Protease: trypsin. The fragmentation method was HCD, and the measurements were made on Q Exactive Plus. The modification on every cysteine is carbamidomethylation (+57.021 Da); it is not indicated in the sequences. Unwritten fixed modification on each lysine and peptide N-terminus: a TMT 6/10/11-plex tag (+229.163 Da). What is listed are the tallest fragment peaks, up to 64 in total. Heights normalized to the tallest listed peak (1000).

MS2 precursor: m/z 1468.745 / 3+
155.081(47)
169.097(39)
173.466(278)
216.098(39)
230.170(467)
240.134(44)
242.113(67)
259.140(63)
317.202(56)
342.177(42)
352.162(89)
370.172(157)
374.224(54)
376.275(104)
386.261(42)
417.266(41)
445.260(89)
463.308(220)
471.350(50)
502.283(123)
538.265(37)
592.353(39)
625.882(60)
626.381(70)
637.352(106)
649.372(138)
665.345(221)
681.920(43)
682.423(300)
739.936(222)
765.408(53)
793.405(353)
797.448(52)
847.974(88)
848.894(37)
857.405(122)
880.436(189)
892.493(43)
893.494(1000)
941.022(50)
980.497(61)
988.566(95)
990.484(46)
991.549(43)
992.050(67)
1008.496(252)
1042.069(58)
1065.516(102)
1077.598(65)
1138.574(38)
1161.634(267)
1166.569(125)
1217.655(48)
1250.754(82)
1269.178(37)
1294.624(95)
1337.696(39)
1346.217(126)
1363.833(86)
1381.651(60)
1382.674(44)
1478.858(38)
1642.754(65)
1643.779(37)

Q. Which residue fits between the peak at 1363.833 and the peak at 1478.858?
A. For a gap of 115.025, the match is aspartate (D), with residue mass 115.027.

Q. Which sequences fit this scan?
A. SGAGYQSQGTQSFNAPGSQPAATTSVTDDLKPFGESK
Assignment confidence: confident
Could also be: none

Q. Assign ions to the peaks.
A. PG internal 155.081 | AP internal 169.097 | QS internal 216.098 | whole tag 230.170 | PAA internal 240.134 | PGS internal 242.113 | b1 317.202 | PGSQ internal 370.172 | b2 374.224 | y1 376.275 | a3 417.266 | b3 445.260 | y2 463.308 | LK internal 471.350 | b4 502.283 | PGSQPA internal 538.265 | y3 592.353 | y7 2+ 625.882 | y7 2+ iso1 626.381 | a5 637.352 | y4 649.372 | b5 665.345 | y8 2+ 682.423 | y9 2+ 739.936 | a6 765.408 | b6 793.405 | y10 2+ 797.448 | y11 2+ 847.974 | b7 880.436 | y6 893.494 | y13 2+ 941.022 | a8 980.497 | b8-H2O 990.484 | y14 2+ 991.549 | y14 2+ iso1 992.050 | b8 1008.496 | y15 2+ 1042.069 | b9 1065.516 | y16 2+ 1077.598 | a10 1138.574 | y18 2+ 1161.634 | b10 1166.569 | y7 1250.754 | y20 2+ 1269.178 | b11 1294.624 | y22-NH3 2+ 1337.696 | y22 2+ 1346.217 | y8 1363.833 | b12 1381.651 | y9 1478.858 | b14 1642.754

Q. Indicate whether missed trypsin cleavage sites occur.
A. Missed sites: 0.

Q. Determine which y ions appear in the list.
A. y1, y2, y3, y4, y6, y7, y8, y9, y10, y11, y13, y14, y15, y16, y18, y20 and y22.